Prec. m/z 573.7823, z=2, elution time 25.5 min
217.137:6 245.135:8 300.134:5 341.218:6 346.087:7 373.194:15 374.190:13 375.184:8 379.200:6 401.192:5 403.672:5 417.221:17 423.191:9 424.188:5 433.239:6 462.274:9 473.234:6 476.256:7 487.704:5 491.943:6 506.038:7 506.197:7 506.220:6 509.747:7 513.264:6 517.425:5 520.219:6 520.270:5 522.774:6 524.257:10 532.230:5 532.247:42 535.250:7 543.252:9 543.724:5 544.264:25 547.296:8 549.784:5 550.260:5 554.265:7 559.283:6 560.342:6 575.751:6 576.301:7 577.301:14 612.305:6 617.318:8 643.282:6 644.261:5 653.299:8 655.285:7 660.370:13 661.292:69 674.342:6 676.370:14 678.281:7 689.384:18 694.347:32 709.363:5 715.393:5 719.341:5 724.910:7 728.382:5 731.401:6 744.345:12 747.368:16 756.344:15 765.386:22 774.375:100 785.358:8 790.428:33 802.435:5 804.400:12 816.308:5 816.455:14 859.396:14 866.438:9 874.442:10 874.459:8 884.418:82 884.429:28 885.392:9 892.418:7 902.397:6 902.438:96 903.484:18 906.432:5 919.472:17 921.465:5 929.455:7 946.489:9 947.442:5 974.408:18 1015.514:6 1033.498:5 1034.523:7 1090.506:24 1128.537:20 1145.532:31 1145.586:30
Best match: MIQIEDQNR
How sure: 99%
Competing matches: none
Mods: none
Formula: C46H79N15O17S
Precursor error: +0.1 ppm
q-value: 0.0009
Measured neutral mass: 1145.550 Da
Residues whose order the peaks leave open: Q7-R9
Peak annotations:
m/z 417.221: y3
m/z 532.247: y4
m/z 661.292: y5
m/z 774.375: y6
m/z 902.438: y7
m/z 1015.514: y8
m/z 245.135: b2
m/z 373.194: b3
m/z 643.282: y5-18
m/z 644.261: y5-17
m/z 884.418: y7-18
m/z 885.392: y7-17
m/z 217.137: a2

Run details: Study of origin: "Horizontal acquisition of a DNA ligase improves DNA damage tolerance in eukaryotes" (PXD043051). The analysed material came from Adineta vaga. The sample: material: whole animal soluble protein extract. Digested with trypsin. Run on timsTOF Pro.